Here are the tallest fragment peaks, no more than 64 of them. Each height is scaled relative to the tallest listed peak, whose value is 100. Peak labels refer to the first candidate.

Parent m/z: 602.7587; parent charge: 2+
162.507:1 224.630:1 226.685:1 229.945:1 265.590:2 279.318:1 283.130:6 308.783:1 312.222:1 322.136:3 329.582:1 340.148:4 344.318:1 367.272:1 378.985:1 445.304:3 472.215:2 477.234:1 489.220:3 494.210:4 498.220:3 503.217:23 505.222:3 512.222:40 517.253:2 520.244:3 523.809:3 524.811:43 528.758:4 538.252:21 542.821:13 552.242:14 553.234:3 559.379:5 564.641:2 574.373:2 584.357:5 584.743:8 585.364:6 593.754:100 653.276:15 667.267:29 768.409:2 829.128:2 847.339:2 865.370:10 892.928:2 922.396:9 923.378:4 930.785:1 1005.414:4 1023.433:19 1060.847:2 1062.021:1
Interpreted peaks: 283.130 (y(2)); 340.148 (y(3)); 538.252 (y(5)); 653.276 (y(6)); 552.242 (b(5)); 667.267 (b(6)); 865.370 (b(8)); 922.396 (b(9)); 1023.433 (b(10)); 512.222 (b(10)^2+); 322.136 (y(3)-H2O); 520.244 (y(5)-H2O); 1005.414 (b(10)-H2O); 503.217 (b(10)-H2O^2+); 593.754 (prec-H2O^2+)
Sequence: DEHGIDPTGTY
Confidence in the match: secure, 99%
Chemical formula: C51H73N13O21; Theoretical neutral mass: 1203.5044 Da; Precursor mass error: -1.3 ppm; Share of listed intensity explained: 67%; Bonds covered: 5 of 10; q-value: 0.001; Stretches of unproven order: D1-I5, P7-T8

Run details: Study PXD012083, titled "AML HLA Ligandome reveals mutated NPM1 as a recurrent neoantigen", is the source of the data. Taxon: Homo sapiens. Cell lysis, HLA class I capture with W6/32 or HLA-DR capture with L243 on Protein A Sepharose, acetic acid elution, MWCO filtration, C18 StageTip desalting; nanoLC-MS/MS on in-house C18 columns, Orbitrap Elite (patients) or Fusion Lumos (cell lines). Conditions of this sample: material: peripheral blood mononuclear cells; clinical group: acute myeloid leukemia; extract: HLA-bound peptides (immunoprecipitation). No enzymatic digestion preceded the measurement of these peptides. Peptide fragmentation: CID.